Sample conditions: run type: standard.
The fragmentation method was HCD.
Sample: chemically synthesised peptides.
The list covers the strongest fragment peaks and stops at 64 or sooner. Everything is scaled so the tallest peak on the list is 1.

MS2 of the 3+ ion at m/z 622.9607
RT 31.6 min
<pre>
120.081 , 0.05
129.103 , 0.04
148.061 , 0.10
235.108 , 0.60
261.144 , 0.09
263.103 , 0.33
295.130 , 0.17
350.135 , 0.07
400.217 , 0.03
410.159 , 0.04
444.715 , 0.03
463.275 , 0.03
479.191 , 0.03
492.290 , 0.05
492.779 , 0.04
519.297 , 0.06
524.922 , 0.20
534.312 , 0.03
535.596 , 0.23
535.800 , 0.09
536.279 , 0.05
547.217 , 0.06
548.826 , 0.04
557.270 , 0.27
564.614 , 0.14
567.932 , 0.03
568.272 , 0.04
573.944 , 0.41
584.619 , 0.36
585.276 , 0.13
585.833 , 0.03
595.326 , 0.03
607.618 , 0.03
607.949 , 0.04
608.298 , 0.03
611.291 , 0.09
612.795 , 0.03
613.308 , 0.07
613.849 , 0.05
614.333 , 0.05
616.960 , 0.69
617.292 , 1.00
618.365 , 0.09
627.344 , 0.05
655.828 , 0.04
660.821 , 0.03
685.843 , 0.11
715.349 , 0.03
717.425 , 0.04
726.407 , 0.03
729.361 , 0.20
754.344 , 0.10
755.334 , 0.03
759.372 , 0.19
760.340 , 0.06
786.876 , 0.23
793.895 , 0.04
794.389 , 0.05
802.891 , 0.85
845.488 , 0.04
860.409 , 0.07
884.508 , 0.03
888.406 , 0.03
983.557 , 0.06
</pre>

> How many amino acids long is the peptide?
It has 15 residues.

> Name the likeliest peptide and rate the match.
{"DFSFKEPQKNVHDFE": "high"}

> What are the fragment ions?
617.292  parent-NH3(3+)
802.891  y13(2+)
616.960  parent-H2O(3+)
235.108  a2
584.619  y14(3+)
263.103  b2
557.270  y9(2+)
786.876  b13(2+)
535.596  y13(3+)
729.361  b12(2+)
759.372  y12(2+)
295.130  y2
685.843  y11(2+)
148.061  y1
754.344  b6
611.291  b10(2+)
860.409  b14(2+)
350.135  b3
547.217  y4
120.081  immonium F
794.389  y13-NH3(2+)
793.895  y13-H2O(2+)
410.159  y3
612.795  y10-H2O(2+)
479.191  b4-H2O
444.715  y7(2+)